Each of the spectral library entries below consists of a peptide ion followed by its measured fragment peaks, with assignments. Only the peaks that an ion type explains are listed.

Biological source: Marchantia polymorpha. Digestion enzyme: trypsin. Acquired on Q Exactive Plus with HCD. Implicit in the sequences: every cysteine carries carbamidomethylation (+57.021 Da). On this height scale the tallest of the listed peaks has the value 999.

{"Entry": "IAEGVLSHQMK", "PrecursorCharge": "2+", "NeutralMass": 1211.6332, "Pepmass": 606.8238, "peaks": [[101.0713, 67, "Q immonium"], [102.0551, 112, "E immonium"], [110.0714, 121, "H immonium"], [129.1020, 338, "y1-H2O+"], [130.0864, 105, "y1-NH3+"], [147.1125, 375, "y1+"], [157.1331, 764, "a2+"], [173.0910, 67, "internal AE-CO"], [185.1278, 999, "b2+"], [187.0710, 106, "internal EG"], [201.0858, 117, "internal AE"], [258.1074, 110, "internal AEG"], [278.1529, 130, "y2+"], [286.1400, 68, "internal EGV"], [314.1685, 100, "b3+"], [353.1546, 59, "internal SHQ"], [357.1762, 149, "internal AEGV"], [371.1915, 155, "b4+"], [388.1984, 57, "y3-H2O+"], [389.1856, 89, "y3-NH3+"], [406.2089, 161, "y3+"], [421.7312, 46, "y7++"], [442.2649, 164, "a5+"], [450.2408, 180, "y8++"], [466.2407, 56, "internal LSHQ"], [470.2610, 115, "b5+"], [505.7578, 432, "y9-H2O++"], [514.7613, 425, "y9++"], [543.2667, 210, "y4+"], [550.2797, 503, "y10++"], [630.3009, 553, "y5+"], [743.3853, 769, "y6+"], [842.4546, 139, "y7+"], [881.4626, 47, "y8-H2O+"], [899.4755, 665, "y8+"], [935.4877, 79, "b9+"], [1010.5085, 132, "y9-H2O+"], [1028.5154, 622, "y9+"], [1099.5520, 367, "y10+"]]}
Est. probability: 99%

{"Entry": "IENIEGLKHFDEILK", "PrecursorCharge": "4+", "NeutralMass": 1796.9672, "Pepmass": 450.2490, "peaks": [[102.0550, 613, "E immonium"], [110.0713, 202, "H immonium"], [120.0805, 608, "F immonium"], [129.1019, 999, "y1-H2O+"], [130.0859, 405, "y1-NH3+"], [143.1172, 129, "internal GL-CO"], [147.1122, 711, "y1+"], [171.1118, 114, "internal GL"], [200.1385, 490, "internal NI-CO"], [215.1382, 534, "a2+"], [226.0817, 240, "internal EN-H2O"], [228.1340, 82, "internal NI"], [243.1326, 350, "b2+"], [244.0921, 327, "internal EN"], [260.1960, 320, "y2+"], [339.1665, 115, "b3-H2O+"], [357.1760, 256, "b3+"], [502.3201, 132, "y4+"], [515.2897, 195, "y8++"], [600.3408, 520, "y10++"], [617.3455, 153, "y5+"], [655.8541, 320, "y11-H2O++"], [664.8610, 577, "y11++"], [704.3478, 94, "b12-H2O++"], [721.4012, 273, "y12++"], [764.4197, 199, "y6+"], [901.4760, 289, "y7+"]]}
Est. probability: 99%

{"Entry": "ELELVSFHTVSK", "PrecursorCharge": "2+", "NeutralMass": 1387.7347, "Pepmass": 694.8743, "peaks": [[102.0550, 279, "a1+"], [110.0713, 42, "H immonium"], [129.1020, 62, "y1-H2O+"], [130.0858, 54, "y1-NH3+"], [147.1123, 92, "y1+"], [215.1382, 857, "a2+"], [225.1224, 402, "b2-H2O+"], [234.1435, 224, "y2+"], [243.1330, 668, "b2+"], [333.2110, 55, "y3+"], [342.2013, 55, "internal ELV"], [354.1643, 439, "b3-H2O+"], [356.2166, 39, "internal LEL"], [372.1747, 572, "b3+"], [434.2603, 158, "y4+"], [452.7451, 58, "y8++"], [457.2647, 47, "a4+"], [467.2480, 194, "b4-H2O+"], [473.2127, 73, "internal SFHT"], [485.2587, 140, "b4+"], [500.2814, 28, "y9-H2O++"], [509.2891, 90, "y9++"], [553.3053, 47, "y5-H2O+"], [564.8063, 148, "y10-H2O++"], [566.3199, 27, "b5-H2O+"], [571.3188, 209, "y5+"], [573.8096, 142, "y10++"], [630.3503, 65, "y11++"], [685.8665, 213, "precursor-H2O++"], [718.3847, 166, "y6+"], [787.4055, 106, "y7-H2O+"], [805.4167, 999, "y7+"], [886.4680, 49, "y8-H2O+"], [904.4847, 716, "y8+"], [1017.5669, 380, "y9+"], [1038.5134, 46, "b9-H2O+"], [1056.5222, 31, "b9+"], [1128.5961, 65, "y10-H2O+"], [1146.6110, 318, "y10+"]]}
Est. probability: 99%